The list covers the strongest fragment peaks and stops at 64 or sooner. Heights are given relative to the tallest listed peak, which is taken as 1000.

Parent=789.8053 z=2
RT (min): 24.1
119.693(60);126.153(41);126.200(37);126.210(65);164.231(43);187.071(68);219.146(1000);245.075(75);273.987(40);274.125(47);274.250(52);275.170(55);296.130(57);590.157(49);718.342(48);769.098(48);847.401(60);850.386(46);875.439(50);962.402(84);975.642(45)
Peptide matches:
  GEDEDADEENAEQK 0.90
Modified residues: none | Elemental formula: C60H91N17O33 | Calculated mass: 1577.5965 Da | Mass error: -0.3 ppm | Matched intensity: 12% | Bonds covered: 4 of 13 | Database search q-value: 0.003 | From protein: Sh3beta, isoform E (Sh3beta, M9MRQ6) | Location: 169-182 | Organism: Drosophila melanogaster | Observed mass: 1577.596 Da
Explained peaks:
119.693(60) "unassigned";126.153(41) "unassigned";126.200(37) "unassigned";126.210(65) "unassigned";164.231(43) "unassigned";187.071(68) "b2";219.146(1000) "unassigned";245.075(75) "unassigned";273.987(40) "unassigned";274.125(47) "unassigned";274.250(52) "unassigned";275.170(55) "y2";296.130(57) "unassigned";590.157(49) "unassigned";718.342(48) "y6";769.098(48) "unassigned";847.401(60) "unassigned";850.386(46) "unassigned";875.439(50) "unassigned";962.402(84) "y8";975.642(45) "unassigned"

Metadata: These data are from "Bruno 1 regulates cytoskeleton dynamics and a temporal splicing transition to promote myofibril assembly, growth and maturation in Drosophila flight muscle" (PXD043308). Derived from Drosophila melanogaster. Recorded for this sample: material: flight muscle. Protease: trypsin. MS2 spectra: HCD, acquired on Q Exactive HF.